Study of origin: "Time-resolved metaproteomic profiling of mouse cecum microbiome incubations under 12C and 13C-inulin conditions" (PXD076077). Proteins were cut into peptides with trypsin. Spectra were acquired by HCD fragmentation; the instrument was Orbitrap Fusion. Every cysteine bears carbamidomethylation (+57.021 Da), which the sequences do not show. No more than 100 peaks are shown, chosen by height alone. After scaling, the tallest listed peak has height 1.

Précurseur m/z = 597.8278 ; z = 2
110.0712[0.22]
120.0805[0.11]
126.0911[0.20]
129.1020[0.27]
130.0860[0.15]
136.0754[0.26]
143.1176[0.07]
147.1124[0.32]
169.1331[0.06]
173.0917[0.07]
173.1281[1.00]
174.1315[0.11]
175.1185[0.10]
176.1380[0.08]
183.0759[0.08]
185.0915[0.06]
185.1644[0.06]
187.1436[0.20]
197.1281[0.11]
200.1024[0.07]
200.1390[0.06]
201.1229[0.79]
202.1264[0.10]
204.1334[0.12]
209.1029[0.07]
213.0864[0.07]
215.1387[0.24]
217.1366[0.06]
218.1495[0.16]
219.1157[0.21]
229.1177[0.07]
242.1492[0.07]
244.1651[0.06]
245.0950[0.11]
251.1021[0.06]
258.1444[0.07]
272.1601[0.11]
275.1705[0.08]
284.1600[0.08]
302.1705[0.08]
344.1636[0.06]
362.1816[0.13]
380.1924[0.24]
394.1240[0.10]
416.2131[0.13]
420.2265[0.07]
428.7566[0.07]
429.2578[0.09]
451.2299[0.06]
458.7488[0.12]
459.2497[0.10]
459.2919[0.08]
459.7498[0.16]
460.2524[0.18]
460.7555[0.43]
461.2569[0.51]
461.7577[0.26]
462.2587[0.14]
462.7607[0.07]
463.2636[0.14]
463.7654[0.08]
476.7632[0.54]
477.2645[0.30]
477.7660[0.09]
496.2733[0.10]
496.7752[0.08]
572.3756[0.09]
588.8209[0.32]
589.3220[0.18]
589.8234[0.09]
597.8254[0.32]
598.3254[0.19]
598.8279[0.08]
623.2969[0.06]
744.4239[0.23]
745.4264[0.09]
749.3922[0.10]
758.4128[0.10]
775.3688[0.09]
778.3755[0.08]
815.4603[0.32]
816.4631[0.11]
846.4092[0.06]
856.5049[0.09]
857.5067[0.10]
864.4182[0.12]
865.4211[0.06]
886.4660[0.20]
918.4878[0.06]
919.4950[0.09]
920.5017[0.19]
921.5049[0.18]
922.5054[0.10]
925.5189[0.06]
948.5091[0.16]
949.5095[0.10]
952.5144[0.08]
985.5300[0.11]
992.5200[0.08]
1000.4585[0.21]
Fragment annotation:
147.1124 → y1+ +K
218.1495 → y2+ +A
459.2919 → y5+ +GAL
572.3756 → y6+ +I
744.4239 → y8+ +GD
815.4603 → y9+ +A
952.5144 → y10+ +H
476.7632 → y10++
380.1924 → b3+ +ELH
451.2299 → b4+ +A
864.4182 → b9+
129.1020 → y1-H2O+
130.0860 → y1-NH3+
200.1390 → y2-H2O+
201.1229 → y2-NH3+
362.1816 → b3-H2O+
775.3688 → b8-H2O+
846.4092 → b9-H2O+
215.1387 → a2+
588.8209 → parent-H2O++
597.8254 → parent++
242.1492 → internal IGA
110.0712 → Imm-H
202.1264 → y2-NH3+ iso1
477.2645 → y10++ iso1
477.7660 → y10++ iso2
589.3220 → parent-H2O++ iso1
589.8234 → parent-H2O++ iso2
598.3254 → parent++ iso1
598.8279 → parent++ iso2
745.4264 → y8+ iso1
816.4631 → y9+ iso1
865.4211 → b9+ iso1
First choice: ELHAGDIGALAK [75%] or ELHAGDIGAIAK [25%]